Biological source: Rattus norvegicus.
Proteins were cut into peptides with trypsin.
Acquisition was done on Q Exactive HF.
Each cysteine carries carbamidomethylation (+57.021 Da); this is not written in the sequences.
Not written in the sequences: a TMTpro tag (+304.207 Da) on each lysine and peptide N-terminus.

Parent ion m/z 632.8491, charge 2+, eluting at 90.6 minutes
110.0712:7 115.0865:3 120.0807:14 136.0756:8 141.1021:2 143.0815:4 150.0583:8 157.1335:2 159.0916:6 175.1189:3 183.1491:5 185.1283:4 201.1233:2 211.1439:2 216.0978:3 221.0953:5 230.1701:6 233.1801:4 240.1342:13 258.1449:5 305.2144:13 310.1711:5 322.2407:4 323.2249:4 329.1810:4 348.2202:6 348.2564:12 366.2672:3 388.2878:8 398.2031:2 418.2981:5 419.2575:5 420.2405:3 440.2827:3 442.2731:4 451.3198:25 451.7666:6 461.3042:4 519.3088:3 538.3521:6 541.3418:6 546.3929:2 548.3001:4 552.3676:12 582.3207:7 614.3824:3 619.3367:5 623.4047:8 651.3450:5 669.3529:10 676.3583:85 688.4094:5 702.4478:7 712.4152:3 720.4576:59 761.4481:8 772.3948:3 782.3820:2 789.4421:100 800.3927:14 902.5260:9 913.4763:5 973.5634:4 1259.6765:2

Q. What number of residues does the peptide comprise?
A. Peptide length = 11 residues.

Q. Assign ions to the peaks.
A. 789.4421 = b6; 676.3583 = b5; 305.2144 = intact tag; 902.5260 = b7; 150.0583 = y1; 761.4481 = a6; 221.0953 = y2; 619.3367 = b4; 973.5634 = b8; 548.3001 = b3; 420.2405 = b1

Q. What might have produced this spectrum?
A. {"DAGAGLLAAAM": 0.99}

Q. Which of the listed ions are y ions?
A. y1 and y2.

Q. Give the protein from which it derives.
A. Dolichyl-diphosphooligosaccharide--protein glycosyltransferase subunit STT3A (Stt3a, A0A8I6AND0), residues 188 to 198.

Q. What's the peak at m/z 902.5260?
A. The identity of the m/z 902.5260 peak is b7: the first 7 residues (DAGAGLL), charge 1+.